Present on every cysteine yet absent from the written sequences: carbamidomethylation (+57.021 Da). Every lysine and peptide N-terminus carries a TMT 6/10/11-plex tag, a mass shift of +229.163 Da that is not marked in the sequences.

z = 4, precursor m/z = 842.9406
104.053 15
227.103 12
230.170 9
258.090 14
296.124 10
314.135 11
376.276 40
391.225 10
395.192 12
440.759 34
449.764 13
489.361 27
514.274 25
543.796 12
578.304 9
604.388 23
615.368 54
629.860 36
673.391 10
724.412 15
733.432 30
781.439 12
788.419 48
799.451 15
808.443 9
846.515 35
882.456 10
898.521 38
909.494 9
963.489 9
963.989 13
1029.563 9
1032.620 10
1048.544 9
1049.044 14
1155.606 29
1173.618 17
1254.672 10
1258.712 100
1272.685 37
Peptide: ICGLDPSSTLGIYFEVVNQHNAPIPQGGR
Assignment confidence: 0.90
PTMs: only the fixed ones
Calculated mass: 3367.7186 Da
Backbone bonds with an ion: 8 of 28
Protein match: Protein transport protein SEC23 (Sec23b, A0A8I5ZKS5)
Protein positions: 450-478
Organism: Rattus norvegicus
Measured neutral mass: 3367.733 Da
Fragment ions:
514.274: y5
724.412: y7
909.494: y9
963.489: y17 2+
1048.544: y19 2+
1155.606: y21 2+
673.391: b4
788.419: b5
230.170: cleaved tag
963.989: y17 2+ isotope
1049.044: y19 2+ isotope

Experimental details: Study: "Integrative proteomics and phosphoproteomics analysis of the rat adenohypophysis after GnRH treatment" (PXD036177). Species: Rattus norvegicus. The sample: material: adenohypophysis; multiplexed conditions: negative control and GnRH (gonadorelin) treated. Digested with trypsin. The peptide ions were fragmented by HCD; the mass spectrometer was Q Exactive HF.